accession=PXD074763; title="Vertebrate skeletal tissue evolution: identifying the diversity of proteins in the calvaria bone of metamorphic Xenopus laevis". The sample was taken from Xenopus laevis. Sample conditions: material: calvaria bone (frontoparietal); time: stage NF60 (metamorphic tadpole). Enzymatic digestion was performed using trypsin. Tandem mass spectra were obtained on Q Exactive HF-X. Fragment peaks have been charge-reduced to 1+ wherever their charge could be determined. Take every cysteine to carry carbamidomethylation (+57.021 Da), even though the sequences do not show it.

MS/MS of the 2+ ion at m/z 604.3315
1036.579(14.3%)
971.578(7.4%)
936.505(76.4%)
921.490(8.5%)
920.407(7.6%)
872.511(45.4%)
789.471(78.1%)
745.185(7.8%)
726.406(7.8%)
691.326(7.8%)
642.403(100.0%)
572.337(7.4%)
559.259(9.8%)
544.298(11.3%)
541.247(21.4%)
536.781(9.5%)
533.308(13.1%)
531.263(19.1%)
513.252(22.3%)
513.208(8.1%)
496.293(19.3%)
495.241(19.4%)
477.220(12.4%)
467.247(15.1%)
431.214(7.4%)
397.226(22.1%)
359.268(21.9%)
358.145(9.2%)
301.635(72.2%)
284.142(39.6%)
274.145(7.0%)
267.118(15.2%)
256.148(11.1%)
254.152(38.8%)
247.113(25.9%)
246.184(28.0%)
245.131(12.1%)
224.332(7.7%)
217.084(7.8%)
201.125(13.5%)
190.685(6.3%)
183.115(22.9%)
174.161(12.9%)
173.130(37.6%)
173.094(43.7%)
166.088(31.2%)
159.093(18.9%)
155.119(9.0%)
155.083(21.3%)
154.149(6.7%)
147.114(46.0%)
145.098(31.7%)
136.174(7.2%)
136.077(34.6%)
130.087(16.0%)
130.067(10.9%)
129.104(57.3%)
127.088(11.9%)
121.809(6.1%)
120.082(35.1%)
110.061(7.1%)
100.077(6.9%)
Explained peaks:
- y5+, 642.403
- y6+, 789.471
- y7+, 936.505
- y1-H2O+, 129.104
- y1+, 147.114
- y7-CH4SO+, 872.511
- b2+, 173.094
- internal PW, 284.142
- b3-H2O+, 254.152
- internal TV-CO, 173.130
- imm. F, 120.082
- a2+, 145.098
- y2+, 246.184
- internal VM[Oxidation], 247.113
- internal TV-H2O, 183.115
- internal PWI, 397.226
- y3+, 359.268
- b2-H2O+, 155.083
- internal PWIV, 496.293
- imm. W, 159.093
- y1-NH3+, 130.087
- internal TV, 201.125
- internal FP, 245.131
- internal FPWI, 544.298
- internal PW-CO, 256.148
- internal FPW, 431.214
- y8-CH4SO+, 971.578
- parent-CH4SO++, 572.337
Rank 1: ATVM[Oxidation]FPWIVK
Probability correct: 0.99
Mods: oxidation on M4 | Molecular formula: C59H90N12O13S | Bond coverage: 7 of 9 | Measured neutral mass: 1206.648 Da